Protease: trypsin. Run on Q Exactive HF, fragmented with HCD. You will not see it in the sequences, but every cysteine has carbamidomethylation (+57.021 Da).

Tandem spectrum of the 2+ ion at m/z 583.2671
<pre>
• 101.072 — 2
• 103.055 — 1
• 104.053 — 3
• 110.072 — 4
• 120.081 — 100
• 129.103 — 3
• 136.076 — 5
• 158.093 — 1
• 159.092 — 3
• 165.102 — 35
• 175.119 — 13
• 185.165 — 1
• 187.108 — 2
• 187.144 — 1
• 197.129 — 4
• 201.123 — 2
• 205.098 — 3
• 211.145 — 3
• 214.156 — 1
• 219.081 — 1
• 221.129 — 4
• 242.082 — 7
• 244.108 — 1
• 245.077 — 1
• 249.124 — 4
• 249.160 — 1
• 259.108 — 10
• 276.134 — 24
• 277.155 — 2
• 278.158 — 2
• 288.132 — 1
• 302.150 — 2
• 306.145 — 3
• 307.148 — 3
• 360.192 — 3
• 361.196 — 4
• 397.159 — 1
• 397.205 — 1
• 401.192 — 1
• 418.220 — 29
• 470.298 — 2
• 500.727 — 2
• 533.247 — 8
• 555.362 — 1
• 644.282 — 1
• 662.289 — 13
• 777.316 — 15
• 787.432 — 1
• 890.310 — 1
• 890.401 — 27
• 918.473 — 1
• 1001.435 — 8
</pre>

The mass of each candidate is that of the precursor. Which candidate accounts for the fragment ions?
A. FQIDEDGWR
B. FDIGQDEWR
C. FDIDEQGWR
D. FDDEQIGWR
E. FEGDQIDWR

A
Tally of matched b and y ions: 8 for A, 2 for B, 3 for C, 3 for D and 2 for E.

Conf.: confident, 99%
Fragment ions:
120.081  immonium F
418.220  y3
890.401  y7
276.134  b2
777.316  y6
662.289  y5
175.119  y1
259.108  b2-NH3
1001.435  y8-NH3
533.247  y4
361.196  y2
159.092  immonium W
500.727  y8-H2O 2+
101.072  immonium Q
245.077  int. DE
158.093  y1-NH3
401.192  y3-NH3
644.282  y5-H2O
244.108  int. GW